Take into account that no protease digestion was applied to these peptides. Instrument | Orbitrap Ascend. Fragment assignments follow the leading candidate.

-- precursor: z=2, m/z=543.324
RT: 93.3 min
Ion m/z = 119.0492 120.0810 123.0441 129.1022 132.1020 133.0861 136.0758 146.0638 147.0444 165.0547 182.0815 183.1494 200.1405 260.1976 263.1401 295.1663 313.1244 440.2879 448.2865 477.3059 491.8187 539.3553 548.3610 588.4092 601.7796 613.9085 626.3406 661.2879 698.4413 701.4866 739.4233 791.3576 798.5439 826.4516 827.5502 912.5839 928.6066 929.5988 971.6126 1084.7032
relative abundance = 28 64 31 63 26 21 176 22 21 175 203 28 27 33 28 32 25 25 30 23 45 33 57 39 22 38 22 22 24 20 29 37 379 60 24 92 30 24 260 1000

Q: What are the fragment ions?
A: 132.1020: y1 +L; 260.1976: y2 +K; 588.4092: y5 +TKV; 701.4866: y6 +L; 798.5439: y7 +P; 912.5839: y8 +N; 826.4516: b7; 448.2865: y8-NH3++; 146.0638: a1; 440.2879: int PLTK; 539.3553: int PLTKV

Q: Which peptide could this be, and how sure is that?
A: (+42.01)-MNPLTKVKL
Probability: 99%